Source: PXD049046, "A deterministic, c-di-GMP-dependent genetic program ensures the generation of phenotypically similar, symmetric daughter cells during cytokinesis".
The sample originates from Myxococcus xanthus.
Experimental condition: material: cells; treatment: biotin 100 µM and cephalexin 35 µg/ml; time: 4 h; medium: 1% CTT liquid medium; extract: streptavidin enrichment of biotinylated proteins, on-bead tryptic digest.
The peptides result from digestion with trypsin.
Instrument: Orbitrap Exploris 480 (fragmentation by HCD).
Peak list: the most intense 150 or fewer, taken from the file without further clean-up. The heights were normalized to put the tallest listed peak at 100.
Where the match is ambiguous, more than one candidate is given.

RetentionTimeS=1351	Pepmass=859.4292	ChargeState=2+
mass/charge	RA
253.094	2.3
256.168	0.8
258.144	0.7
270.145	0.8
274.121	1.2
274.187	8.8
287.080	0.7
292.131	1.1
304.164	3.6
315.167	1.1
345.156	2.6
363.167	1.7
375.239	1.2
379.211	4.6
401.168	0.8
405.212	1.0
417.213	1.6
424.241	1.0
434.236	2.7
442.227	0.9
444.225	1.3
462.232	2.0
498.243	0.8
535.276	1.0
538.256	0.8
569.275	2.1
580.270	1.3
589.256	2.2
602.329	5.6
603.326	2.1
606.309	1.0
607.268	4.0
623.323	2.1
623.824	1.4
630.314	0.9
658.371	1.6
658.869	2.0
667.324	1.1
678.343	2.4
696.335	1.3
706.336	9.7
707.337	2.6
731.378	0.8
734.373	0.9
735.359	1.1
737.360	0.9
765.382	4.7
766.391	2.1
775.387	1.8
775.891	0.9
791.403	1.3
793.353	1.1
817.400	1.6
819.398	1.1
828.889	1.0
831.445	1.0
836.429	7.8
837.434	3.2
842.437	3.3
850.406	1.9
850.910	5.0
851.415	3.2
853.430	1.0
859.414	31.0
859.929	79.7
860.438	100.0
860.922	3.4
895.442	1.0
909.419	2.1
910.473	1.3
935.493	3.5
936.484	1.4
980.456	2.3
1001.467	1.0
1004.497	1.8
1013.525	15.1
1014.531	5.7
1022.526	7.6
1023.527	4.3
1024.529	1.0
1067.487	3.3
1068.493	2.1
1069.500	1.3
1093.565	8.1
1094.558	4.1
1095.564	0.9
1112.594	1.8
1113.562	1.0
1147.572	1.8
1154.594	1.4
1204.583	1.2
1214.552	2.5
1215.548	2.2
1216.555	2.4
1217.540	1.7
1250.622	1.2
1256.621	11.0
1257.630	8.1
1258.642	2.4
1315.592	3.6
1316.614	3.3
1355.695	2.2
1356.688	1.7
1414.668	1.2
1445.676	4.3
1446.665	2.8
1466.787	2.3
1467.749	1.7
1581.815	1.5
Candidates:
1) FGSAVYASVAYPTATGR (secure, 99%)
Modifications: none; Formula: C78H116N20O24; Calculated monoisotopic mass: 1716.8471 Da; Mass error: -1.9 ppm; Backbone bonds with an ion: 9 of 16; Stretches of unproven order: F1-S3, P12-R17
What each peak is:
602.329: y(6)
765.382: y(7) +Y
836.429: y(8) +A
935.493: y(9) +V
1022.526: y(10) +S
1093.565: y(11) +A
1256.621: y(12) +Y
1355.695: y(13) +V
678.343: y(13)++
292.131: b(3) +FGS
363.167: b(4) +A
462.232: b(5) +V
696.335: b(7) +YA
819.398: y(8)-NH3
1004.497: y(10)-H2O
274.121: b(3)-H2O
345.156: b(4)-H2O
444.225: b(5)-H2O
850.910: precursor-NH3++
258.144: internal-SAV
270.145: internal-PTA
315.167: internal-GSAV
405.212: internal-AVYA
603.326: y(6) iso1
766.391: y(7) iso1
837.434: y(8) iso1
851.415: precursor-NH3++ iso1
1023.527: y(10) iso1
1024.529: y(10) iso2
1257.630: y(12) iso1
1258.642: y(12) iso2
1356.688: y(13) iso1